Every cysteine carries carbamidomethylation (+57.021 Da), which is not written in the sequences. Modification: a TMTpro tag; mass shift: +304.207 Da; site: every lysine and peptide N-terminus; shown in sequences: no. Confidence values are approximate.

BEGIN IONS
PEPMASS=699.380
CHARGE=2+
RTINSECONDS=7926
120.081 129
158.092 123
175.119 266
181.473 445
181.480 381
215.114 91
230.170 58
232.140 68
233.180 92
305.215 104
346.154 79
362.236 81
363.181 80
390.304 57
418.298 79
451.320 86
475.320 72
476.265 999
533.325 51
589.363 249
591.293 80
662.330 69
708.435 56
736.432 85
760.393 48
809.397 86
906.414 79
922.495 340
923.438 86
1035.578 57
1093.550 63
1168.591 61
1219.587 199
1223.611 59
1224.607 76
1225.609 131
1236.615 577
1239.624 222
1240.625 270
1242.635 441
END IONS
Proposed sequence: GLNFADLMGR
Estimated confidence: 99%
Share of listed intensity explained: 49%
From protein: Synaptic vesicle membrane protein VAT-1 homolog (Vat1, Q62465)
Location: 100-109
Neutral mass: 1396.745 Da
Termini: one end was not made by the enzyme
Stretches of unproven order: none
Assignments:
m/z 476.265: y4
m/z 922.495: b6
m/z 175.119: y1
m/z 589.363: b3
m/z 120.081: immonium F
m/z 158.092: y1-NH3
m/z 305.215: whole tag
m/z 215.114: y2-NH3
m/z 923.438: y8
m/z 809.397: y7
m/z 736.432: b4
m/z 362.236: b1
m/z 591.293: y5
m/z 363.181: y3
m/z 346.154: y3-NH3
m/z 906.414: y8-NH3
m/z 475.320: b2
m/z 662.330: y6
m/z 232.140: y2
m/z 1035.578: b7
m/z 708.435: a4

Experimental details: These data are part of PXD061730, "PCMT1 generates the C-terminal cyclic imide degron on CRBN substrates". The study's record names Homo sapiens and Mus musculus. The proteins were cleaved with trypsin. The spectra come from Orbitrap Eclipse, and fragmentation was by HCD.